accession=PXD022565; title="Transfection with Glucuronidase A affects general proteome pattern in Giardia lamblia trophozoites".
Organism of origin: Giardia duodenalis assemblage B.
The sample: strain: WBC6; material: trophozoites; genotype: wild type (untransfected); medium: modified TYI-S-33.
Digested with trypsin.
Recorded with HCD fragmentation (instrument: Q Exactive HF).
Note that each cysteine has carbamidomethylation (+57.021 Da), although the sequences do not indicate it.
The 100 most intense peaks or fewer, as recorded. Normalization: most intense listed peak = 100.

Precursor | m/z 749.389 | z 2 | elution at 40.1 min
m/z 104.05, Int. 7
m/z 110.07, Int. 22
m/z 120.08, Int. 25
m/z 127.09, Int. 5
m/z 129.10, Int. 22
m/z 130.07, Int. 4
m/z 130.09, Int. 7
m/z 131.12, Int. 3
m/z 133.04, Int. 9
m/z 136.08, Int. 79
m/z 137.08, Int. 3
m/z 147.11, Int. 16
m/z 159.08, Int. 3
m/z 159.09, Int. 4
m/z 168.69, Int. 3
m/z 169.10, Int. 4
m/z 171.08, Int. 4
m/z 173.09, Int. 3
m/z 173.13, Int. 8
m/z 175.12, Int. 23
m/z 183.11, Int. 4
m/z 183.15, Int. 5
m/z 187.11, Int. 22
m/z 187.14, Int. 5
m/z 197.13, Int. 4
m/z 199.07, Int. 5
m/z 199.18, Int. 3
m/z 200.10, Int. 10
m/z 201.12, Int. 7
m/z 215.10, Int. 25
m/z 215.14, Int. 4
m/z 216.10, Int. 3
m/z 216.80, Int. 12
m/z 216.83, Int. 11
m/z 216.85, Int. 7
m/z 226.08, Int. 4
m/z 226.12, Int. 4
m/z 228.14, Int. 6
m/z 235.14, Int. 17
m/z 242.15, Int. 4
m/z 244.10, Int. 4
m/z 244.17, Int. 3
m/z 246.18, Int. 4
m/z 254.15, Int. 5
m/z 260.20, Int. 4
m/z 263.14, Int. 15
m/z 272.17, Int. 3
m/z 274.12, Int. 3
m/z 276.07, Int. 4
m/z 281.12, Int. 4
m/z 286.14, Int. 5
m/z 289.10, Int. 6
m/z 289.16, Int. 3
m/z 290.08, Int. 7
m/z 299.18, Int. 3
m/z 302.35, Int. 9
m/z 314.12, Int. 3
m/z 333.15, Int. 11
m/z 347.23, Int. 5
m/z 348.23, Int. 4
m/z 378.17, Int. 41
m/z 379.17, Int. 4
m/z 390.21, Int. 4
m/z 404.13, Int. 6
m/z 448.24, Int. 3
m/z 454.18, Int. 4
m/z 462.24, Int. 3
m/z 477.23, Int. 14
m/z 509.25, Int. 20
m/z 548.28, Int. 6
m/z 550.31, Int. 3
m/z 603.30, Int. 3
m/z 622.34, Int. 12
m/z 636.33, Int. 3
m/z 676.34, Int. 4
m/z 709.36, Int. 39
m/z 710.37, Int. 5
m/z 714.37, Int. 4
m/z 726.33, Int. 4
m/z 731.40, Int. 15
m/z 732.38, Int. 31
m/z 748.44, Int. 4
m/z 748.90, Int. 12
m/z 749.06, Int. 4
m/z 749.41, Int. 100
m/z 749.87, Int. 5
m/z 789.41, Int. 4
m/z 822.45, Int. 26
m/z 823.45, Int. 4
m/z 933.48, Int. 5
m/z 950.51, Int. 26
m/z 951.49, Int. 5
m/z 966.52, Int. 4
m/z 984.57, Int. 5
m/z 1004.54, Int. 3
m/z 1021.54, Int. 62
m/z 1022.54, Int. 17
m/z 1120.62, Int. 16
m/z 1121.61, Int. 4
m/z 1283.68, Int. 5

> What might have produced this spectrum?
DVYVAQISLGYNR - near certain, 99%

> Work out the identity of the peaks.
136.08 imm(Y), 137.08 imm(Y) isotope, 173.13 internal-IS-CO, 175.12 y1, 183.11 internal-IS-H2O, 187.11 a2, 200.10 internal-AQ, 201.12 internal-IS, 215.10 b2, 235.14 internal-VY-CO, 242.15 internal-QI, 263.14 internal-VY, 289.16 y2, 378.17 b3, 379.17 b3 isotope, 462.24 internal-YVAQ, 477.23 b4, 509.25 y4, 548.28 b5, 622.34 y5, 709.36 y6, 710.37 y6 isotope, 789.41 b7, 822.45 y7, 823.45 y7 isotope, 933.48 y8-NH3, 950.51 y8, 1021.54 y9, 1120.62 y10, 1283.68 y11

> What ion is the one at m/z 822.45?
At m/z 822.45: y7, corresponding to the last 7 residues (ISLGYNR), charge 1+.

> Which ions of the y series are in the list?
y1, y2, y4, y5, y6, y7, y8, y9, y10 and y11.

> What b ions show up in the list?
b2, b3, b4, b5 and b7.